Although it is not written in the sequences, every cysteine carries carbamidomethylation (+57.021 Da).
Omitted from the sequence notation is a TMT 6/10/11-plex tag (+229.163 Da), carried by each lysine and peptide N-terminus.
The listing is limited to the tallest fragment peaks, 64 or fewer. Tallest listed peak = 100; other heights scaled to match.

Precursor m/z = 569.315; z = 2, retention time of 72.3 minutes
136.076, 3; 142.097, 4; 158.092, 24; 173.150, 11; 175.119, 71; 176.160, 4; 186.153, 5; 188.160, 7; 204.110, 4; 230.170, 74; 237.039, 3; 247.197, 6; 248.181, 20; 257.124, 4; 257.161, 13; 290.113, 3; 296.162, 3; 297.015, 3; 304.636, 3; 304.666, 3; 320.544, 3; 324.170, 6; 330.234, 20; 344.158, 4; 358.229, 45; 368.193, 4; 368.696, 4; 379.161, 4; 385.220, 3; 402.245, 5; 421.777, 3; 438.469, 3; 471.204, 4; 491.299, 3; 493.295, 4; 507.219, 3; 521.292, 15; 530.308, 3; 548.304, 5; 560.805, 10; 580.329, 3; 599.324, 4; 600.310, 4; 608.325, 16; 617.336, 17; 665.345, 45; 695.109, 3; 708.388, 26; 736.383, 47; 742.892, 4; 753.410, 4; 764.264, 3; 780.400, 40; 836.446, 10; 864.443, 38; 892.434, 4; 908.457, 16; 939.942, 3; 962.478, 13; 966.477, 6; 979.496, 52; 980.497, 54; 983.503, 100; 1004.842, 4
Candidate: QYSGAQVR (0.99)
Calculated monoisotopic mass: 1136.6141 Da
Share of listed intensity explained: 59%
Bonds covered: 7 of 7
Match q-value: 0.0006
Observed mass: 1136.615 Da
Annotation: immonium Y (136.076), y1-NH3 (158.092), y1 (175.119), whole tag (230.170), internal-GAQ (257.124), y2-NH3 (257.161), a1 (330.234), internal-SGAQ (344.158), b1 (358.229), internal-YSGA (379.161), y3-NH3 (385.220), y3 (402.245), a2 (493.295), b2 (521.292), y5 (530.308), p-NH3++ (560.805), a3 (580.329), y6-H2O (599.324), y6-NH3 (600.310), b3 (608.325), y6 (617.336), b4 (665.345), a5 (708.388), b5 (736.383), y7 (780.400), a6 (836.446), b6 (864.443)

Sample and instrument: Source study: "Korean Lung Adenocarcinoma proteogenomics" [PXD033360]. Species: Homo sapiens. Sample details: material: lung tissue; clinical group: never-smoker lung adenocarcinoma without EGFR or ALK alteration; extract: tryptic peptides, high-pH reversed-phase fraction, global proteome; fraction: 3. The peptides come from proteins digested with trypsin. Peptides were fragmented with HCD and the spectra were recorded on Q Exactive.